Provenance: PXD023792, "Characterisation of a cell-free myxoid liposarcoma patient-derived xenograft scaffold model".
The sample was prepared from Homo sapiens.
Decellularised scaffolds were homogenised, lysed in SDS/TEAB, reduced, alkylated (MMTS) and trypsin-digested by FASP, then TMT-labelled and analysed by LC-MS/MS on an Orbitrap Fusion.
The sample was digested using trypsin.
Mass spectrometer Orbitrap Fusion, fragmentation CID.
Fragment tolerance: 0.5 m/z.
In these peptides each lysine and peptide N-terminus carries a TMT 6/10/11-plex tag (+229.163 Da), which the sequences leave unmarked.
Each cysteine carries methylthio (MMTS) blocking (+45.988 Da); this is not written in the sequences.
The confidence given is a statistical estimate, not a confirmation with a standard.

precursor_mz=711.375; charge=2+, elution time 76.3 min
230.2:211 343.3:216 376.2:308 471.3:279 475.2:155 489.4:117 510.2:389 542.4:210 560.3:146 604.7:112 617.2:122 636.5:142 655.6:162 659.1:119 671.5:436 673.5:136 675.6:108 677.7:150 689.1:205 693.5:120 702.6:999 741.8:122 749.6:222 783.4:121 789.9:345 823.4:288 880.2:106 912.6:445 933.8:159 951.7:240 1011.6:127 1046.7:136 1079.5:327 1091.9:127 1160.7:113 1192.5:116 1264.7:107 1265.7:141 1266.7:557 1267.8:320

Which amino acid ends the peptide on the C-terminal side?
Arginine, R.

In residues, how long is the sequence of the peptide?
10 residues.

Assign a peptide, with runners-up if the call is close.
LQALQEVCSR
Confidence in the match: secure

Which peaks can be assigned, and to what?
702.6 (parent-H2O++); 912.6 (b6); 510.2 (y4); 1079.5 (y9); 471.3 (b2); 343.3 (b1); 542.4 (b3); 655.6 (b4); 1011.6 (b7); 783.4 (b5); 1160.7 (b8)

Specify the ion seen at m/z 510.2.
The annotation at m/z 510.2 is y4, which stands for the last 4 residues (VCSR), charge 1+.

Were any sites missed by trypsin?
No missed cleavages.

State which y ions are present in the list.
y4 and y9.

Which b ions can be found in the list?
b1, b2, b3, b4, b5, b6, b7 and b8.